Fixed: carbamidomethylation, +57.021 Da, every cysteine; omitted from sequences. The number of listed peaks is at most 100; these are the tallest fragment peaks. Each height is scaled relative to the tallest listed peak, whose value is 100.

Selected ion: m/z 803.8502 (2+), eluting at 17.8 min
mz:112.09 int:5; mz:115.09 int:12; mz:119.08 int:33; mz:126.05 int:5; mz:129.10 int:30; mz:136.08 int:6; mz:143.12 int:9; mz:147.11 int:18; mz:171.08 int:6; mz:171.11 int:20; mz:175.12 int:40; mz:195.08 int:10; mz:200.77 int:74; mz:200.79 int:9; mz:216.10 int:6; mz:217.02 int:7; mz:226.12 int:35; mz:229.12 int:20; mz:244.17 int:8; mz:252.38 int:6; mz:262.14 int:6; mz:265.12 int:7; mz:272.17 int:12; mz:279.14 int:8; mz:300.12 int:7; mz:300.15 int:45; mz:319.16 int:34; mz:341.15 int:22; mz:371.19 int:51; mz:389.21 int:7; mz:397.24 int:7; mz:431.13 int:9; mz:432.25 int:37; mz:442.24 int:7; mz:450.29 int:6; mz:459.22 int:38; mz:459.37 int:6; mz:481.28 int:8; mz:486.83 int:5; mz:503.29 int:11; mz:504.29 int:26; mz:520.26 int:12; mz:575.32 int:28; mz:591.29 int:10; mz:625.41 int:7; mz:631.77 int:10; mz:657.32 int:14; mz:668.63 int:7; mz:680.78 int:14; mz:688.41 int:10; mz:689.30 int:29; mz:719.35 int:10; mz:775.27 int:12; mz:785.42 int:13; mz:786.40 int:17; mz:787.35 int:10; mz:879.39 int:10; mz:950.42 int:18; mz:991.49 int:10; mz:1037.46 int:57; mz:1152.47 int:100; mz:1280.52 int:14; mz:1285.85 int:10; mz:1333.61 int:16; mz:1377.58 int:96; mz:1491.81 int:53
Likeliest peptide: TQPQDSACQAMVDR (almost certain)
PTMs: only the fixed ones | Explained intensity: 35% | Cleavages seen: 11 of 13 | Source protein: Glucose dehydrogenase [FAD, quinone] (LOC552457, A0A7M7GSU0) | Observed mass: 1605.686 Da | Stretches of unproven order: T1-Q2, V12-D13
Labelled peaks: 175.12 -> y1, 389.21 -> y3, 520.26 -> y4, 591.29 -> y5, 719.35 -> y6, 879.39 -> y7, 950.42 -> y8, 1037.46 -> y9, 1152.47 -> y10, 1280.52 -> y11, 1377.58 -> y12, 689.30 -> y12++, 631.77 -> y11-H2O++, 680.78 -> y12-NH3++, 341.15 -> int(PQD), 112.09 -> R-NH3 immonium

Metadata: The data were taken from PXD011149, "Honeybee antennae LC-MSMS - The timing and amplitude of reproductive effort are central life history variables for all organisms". Sample species: Apis mellifera. Enzymatic digestion was performed using trypsin. The instrument in this experiment was Q Exactive.